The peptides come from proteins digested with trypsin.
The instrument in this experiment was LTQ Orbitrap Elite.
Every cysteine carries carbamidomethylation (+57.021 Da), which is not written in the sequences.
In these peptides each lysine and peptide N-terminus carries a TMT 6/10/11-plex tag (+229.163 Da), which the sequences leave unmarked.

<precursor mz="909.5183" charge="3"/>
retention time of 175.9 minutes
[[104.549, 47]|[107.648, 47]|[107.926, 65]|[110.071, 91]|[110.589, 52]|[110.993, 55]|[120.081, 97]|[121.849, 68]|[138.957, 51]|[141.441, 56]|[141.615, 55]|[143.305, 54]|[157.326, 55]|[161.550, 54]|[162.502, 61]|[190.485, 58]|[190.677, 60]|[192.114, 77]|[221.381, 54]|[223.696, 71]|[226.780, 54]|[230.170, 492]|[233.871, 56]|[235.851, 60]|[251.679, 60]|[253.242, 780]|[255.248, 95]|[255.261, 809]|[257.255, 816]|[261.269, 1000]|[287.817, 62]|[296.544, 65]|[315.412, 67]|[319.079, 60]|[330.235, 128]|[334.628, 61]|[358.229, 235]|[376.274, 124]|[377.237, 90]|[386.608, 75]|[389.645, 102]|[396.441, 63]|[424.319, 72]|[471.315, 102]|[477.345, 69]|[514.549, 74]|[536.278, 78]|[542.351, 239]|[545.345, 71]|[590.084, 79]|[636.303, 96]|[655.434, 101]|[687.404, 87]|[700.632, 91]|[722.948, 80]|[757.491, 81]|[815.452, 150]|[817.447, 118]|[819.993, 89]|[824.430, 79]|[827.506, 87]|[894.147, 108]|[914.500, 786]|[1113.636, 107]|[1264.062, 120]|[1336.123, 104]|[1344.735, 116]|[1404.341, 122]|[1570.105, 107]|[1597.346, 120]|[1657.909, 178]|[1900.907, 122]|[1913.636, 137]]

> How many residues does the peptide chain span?
17 residues.

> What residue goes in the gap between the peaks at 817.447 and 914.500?
Observed 97.053, residue mass 97.053, matched to proline (P).

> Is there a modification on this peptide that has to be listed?
No modifications to list.

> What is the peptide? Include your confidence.
QLALETIDLNKDPYFMK
Match confidence: high

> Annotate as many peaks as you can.
y5 at 914.500, cleaved tag at 230.170, b3 at 542.351, b1 at 358.229, a1 at 330.235, y1 at 376.274, y4 at 817.447, b8 at 1113.636, b2 at 471.315, b4 at 655.434, imm. F at 120.081